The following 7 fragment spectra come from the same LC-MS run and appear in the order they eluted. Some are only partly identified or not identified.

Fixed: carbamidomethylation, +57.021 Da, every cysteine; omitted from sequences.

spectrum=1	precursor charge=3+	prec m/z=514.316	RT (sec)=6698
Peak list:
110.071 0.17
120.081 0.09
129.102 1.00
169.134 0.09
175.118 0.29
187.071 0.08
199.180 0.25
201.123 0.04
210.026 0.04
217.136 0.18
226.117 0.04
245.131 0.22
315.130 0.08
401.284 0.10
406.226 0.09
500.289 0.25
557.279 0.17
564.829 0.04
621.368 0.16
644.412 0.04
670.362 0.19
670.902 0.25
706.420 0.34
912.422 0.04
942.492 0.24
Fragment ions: {"175.118": "y1", "564.829": "y10^2+", "621.368": "y11^2+", "670.902": "y12^2+", "706.420": "y13^2+"}
Candidate peptides:
#1 KAVLTEAGNVLLRR at M+1 (90%)
Molecular formula: C67H122N22O19; Cleavages seen: 5 of 13; Stretches of unproven order: T5-R13

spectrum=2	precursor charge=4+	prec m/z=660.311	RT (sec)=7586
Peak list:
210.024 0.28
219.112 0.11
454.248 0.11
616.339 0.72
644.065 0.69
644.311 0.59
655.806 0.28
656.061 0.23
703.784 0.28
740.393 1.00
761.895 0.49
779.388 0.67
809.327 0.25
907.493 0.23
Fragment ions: {"454.248": "y7^2+", "616.339": "y11^2+", "644.065": "p-CH4SO^4+", "644.311": "p-CH4SO^4+ isotope", "655.806": "p-NH3^4+", "656.061": "p-NH3^4+ isotope", "703.784": "b12^2+", "761.895": "y14^2+", "779.388": "y6", "809.327": "b15^2+", "907.493": "y7"}
Candidate peptides:
#1 SSDKM[+15.9949]YYSHSGFPGGIKEINFEK at M+1 (60%)

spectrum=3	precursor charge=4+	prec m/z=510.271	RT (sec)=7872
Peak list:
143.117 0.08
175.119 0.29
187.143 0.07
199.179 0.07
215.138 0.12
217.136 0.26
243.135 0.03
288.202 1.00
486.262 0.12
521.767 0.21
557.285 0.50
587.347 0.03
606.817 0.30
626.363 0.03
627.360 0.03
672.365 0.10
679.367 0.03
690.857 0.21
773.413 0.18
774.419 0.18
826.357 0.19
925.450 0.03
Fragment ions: {"175.119": "y1", "215.138": "EL-CO internal", "243.135": "EL internal", "288.202": "y2", "521.767": "y9^2+", "557.285": "y10^2+", "606.817": "y11^2+"}
Candidate peptides:
#1 ATELLEPAVAAAPERDDLR at M+1 (90%)
Molecular formula: C87H145N25O31; Cleavages seen: 5 of 18; Stretches of unproven order: A1-A8, A11-D17

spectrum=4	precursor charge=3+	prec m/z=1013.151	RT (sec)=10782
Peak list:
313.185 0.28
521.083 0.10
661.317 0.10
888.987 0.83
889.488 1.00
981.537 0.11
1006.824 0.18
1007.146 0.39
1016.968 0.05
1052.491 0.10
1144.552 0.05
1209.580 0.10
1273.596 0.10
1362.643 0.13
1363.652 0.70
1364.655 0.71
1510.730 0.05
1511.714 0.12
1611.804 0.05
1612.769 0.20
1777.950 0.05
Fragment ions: {"661.317": "y6", "1006.824": "p-H2O^3+", "1007.146": "p-NH3^3+", "1016.968": "y18^2+", "1052.491": "y19^2+", "1144.552": "y21^2+"}
Candidate peptides:
#1 ESFKQEALASWAAYQETGQHLTGQEAR at M+1 (55%)

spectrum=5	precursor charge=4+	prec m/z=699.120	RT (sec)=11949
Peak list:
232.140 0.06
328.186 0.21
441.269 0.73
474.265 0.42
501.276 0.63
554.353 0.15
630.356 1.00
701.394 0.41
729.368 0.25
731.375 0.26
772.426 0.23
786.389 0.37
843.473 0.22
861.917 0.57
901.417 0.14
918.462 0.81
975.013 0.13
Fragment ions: {"232.140": "y2", "474.265": "y4", "630.356": "y6", "701.394": "y7", "772.426": "y8", "843.473": "y9", "861.917": "b17^2+", "918.462": "b18^2+", "975.013": "b19^2+"}
Candidate peptides:
#1 AFDQAGKPIAAVCHGAQLLAAAGVLEGR at M+2 (90%)
Molecular formula: C122H199N37O36S; Cleavages seen: 8 of 27; Stretches of unproven order: A1-Q17, G23-V24, L25-E26, G27-R28

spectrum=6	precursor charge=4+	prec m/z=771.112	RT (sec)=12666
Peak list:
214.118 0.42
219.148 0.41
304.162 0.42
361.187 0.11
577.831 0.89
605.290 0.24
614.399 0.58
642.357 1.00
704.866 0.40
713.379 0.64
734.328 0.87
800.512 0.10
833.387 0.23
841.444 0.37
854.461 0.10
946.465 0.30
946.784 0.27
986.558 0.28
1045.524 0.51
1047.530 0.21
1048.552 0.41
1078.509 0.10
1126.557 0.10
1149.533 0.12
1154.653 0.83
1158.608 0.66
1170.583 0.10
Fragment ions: {"304.162": "y2", "605.290": "y5", "734.328": "y6", "833.387": "y7", "1078.509": "y10", "1149.533": "y11"}
Candidate peptides:
#1 DASSYVGVAQGFGNVYVSEASGTVESVDER at M+2 (55%)

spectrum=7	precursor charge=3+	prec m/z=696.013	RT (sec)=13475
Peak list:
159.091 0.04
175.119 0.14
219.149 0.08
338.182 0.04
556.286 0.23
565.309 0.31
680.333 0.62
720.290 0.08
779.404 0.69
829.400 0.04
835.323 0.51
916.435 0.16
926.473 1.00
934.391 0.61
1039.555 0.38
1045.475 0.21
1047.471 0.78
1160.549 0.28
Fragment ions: {"175.119": "y1", "338.182": "y2", "565.309": "y4", "680.333": "y5", "720.290": "b6", "779.404": "y6", "835.323": "b7", "926.473": "y7", "934.391": "b8", "1039.555": "y8", "1047.471": "b9", "1160.549": "b10"}
Candidate peptides:
#1 FRDEGN[+0.9840]DVLLFVDNIYR (95%)
Molecular formula: C94H140N24O30; Cleavages seen: 10 of 16; Stretches of unproven order: F1-N6, N14-I15

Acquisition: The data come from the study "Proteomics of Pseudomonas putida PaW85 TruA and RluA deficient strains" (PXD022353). Origin (species): Pseudomonas putida KT2440. Conditions of this sample: strain: PaW85 (KT2440 isogenic); material: whole cells; genotype: rluA deletion; medium: M9 glucose + casamino acids; time: mid-log phase. The proteins were cleaved with trypsin. Measurements were performed with LTQ Orbitrap XL as the instrument.